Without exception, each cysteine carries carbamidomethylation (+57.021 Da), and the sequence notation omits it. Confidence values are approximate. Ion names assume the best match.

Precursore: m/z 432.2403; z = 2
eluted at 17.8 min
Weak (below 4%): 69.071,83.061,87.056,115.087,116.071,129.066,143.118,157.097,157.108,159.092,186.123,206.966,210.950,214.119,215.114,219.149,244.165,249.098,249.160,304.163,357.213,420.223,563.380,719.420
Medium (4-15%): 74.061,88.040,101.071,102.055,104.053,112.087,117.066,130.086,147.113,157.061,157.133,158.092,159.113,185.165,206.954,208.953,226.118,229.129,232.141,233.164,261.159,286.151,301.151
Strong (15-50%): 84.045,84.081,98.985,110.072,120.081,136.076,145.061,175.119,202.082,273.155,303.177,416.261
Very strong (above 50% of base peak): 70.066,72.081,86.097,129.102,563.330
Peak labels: [(175.119, "y1 +R"), (232.141, "y2 +G"), (303.177, "y3 +A"), (416.261, "y4 +I"), (563.330, "y5 +F"), (719.420, "y7 +GV"), (145.061, "b2 +SG"), (202.082, "b3 +G"), (301.151, "b4 +V"), (157.108, "y1-H2O"), (158.092, "y1-NH3"), (215.114, "y2-NH3"), (286.151, "y3-NH3"), (117.066, "a2"), (273.155, "a4"), (101.071, "internal-AG-CO"), (129.066, "internal-AG"), (129.102, "internal-GV-CO"), (157.097, "internal-GV"), (214.119, "internal-GGV"), (233.164, "internal-FI-CO"), (261.159, "internal-FI"), (304.163, "internal-GVF"), (72.081, "imm(V)"), (86.097, "imm(L/I)"), (112.087, "imm(R-NH3)"), (120.081, "imm(F)")]
Assignment: SGGVFIAGR (99%)
Monoisotopic mass: 862.4661 Da | Precursor mass error: -0.1 ppm | Bonds covered: 7 of 8 | From protein: Galactocerebrosidase (Galc, P54818) | Residues: 572-580 | Organism: Mus musculus

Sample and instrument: The sample was prepared from Mus musculus. The study asks how the NLRP3 inflammasome is regulated, focusing on tyrosine phosphorylation of NLRP3 by the Src family kinase Lyn after inflammasome stimulation. Mass spectrometry was used to map phosphorylation sites on NLRP3, identifying Tyr918. Only one run is deposited, apparently from ATP-stimulated material. Enzyme used for proteolysis: trypsin. The peptides were measured on Q Exactive HF.